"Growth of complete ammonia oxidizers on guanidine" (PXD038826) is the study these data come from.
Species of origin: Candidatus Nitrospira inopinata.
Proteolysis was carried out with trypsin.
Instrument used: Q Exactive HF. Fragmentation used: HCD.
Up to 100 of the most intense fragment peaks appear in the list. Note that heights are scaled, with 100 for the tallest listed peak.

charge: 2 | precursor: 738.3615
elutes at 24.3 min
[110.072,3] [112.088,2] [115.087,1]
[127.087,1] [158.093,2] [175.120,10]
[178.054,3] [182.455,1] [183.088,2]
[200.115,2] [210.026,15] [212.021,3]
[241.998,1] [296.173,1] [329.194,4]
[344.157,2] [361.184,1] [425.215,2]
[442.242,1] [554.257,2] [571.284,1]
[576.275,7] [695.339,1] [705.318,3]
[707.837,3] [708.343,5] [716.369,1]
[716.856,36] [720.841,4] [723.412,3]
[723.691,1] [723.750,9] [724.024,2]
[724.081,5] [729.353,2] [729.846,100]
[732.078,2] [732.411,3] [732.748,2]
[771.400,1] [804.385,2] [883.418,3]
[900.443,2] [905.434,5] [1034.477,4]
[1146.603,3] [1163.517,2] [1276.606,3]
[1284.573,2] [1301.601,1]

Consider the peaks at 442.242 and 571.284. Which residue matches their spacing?
Taking the difference yields 129.042, in agreement with glutamate (E), residue mass 129.043.

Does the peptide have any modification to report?
Yes, the peptide carries carbamylation on the N-terminus.

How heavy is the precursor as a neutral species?
1474.708 Da [(m/z − 1.00728) × 2].

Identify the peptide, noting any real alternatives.
(+43.01)-RLEETVESQGER
Chance of being right: 0.90

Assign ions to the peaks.
112.088 (imm(R-17)); 158.093 (y1-17); 175.120 (y1); 200.115 (b1); 296.173 (b2-17); 344.157 (y3-17); 361.184 (y3); 425.215 (b3-17); 442.242 (b3); 554.257 (b4-17); 571.284 (b4); 576.275 (y5); 705.318 (y6); 729.353 (parent-18^2+); 729.846 (parent-17^2+); 771.400 (b6); 804.385 (y7); 883.418 (b7-17); 900.443 (b7); 905.434 (y8); 1034.477 (y9); 1163.517 (y10); 1276.606 (y11); 1284.573 (b11-17); 1301.601 (b11)

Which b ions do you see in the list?
b1, b3, b4, b6, b7 and b11.

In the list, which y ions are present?
y1, y3, y5, y6, y7, y8, y9, y10 and y11.

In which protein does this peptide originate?
Lipopolysaccharide assembly protein A domain-containing protein (NITINOP_0661, A0A0S4KTD4), residues 70 to 81.